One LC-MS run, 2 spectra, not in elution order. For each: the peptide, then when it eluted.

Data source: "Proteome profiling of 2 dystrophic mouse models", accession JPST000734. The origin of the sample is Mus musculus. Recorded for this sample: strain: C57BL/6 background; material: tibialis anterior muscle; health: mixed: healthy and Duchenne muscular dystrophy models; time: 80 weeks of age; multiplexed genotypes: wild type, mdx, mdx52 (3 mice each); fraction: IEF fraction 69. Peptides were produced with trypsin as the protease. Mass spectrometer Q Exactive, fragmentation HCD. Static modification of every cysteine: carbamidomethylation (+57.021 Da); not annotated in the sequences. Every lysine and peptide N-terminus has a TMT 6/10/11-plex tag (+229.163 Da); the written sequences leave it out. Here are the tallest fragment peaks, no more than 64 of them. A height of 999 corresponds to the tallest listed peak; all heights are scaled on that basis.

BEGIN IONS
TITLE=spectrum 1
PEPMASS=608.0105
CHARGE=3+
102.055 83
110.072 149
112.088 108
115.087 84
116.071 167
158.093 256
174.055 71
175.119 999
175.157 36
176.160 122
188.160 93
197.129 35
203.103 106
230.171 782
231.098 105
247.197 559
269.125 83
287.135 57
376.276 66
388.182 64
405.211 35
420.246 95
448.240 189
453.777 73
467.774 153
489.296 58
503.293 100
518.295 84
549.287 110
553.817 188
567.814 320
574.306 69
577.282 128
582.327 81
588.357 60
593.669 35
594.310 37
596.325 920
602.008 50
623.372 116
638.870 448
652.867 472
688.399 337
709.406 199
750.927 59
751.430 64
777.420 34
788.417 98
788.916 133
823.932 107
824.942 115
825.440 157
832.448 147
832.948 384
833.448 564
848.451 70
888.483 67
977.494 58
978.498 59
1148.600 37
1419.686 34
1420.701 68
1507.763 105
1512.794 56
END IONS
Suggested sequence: W(diox)EKAEGILTER [0.90]
Fragment ions:
175.119,y1
596.325,b6++
230.171,cleaved tag
652.867,b7++
688.399,y6
567.814,b5++
158.093,y1-NH3
709.406,b8++
448.240,b1
467.774,b3++
577.282,b2
623.372,y9++
549.287,a2
112.088,immonium R-NH3
203.103,int TE-CO
231.098,int TE
503.293,b4++
420.246,a1
518.295,y4
102.055,immonium E
888.483,y8
751.430,b9-H2O++ M+1
388.182,y3-NH3
750.927,b9-H2O++
287.135,y2-NH3
602.008,precursor-H2O+++
405.211,y3
RT (min): 39.2

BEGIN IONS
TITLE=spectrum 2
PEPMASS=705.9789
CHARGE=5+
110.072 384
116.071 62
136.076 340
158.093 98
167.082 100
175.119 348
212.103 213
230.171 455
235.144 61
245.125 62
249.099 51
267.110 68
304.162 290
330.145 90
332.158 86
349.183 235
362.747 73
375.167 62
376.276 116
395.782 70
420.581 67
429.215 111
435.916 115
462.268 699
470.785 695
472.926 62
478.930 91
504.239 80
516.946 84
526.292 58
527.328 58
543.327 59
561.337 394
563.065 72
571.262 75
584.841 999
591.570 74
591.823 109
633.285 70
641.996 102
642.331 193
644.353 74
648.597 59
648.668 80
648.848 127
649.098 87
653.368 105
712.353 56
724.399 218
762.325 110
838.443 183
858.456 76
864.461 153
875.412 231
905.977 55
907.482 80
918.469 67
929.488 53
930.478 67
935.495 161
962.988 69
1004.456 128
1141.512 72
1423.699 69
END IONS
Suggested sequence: HKTDLN(deam)HENLKGGDDLDPNYVLSSR [0.98]
Fragment ions:
584.841,b6++
462.268,y4
470.785,b4++
230.171,cleaved tag
561.337,y5
110.072,immonium H
175.119,y1
136.076,immonium Y
349.183,y3
724.399,y6
212.103,int PN
838.443,y7
935.495,y8
864.461,b17+++
435.916,b7+++
653.368,b7++
158.093,y1-NH3
478.930,b8+++
332.158,y3-NH3
516.946,b9+++
362.747,b2++
267.110,int HE
918.469,y8-NH3
375.167,int PNY
245.125,y2-NH3
543.327,y5-H2O
527.328,b5++
249.099,int HE-H2O
RT (min): 36.3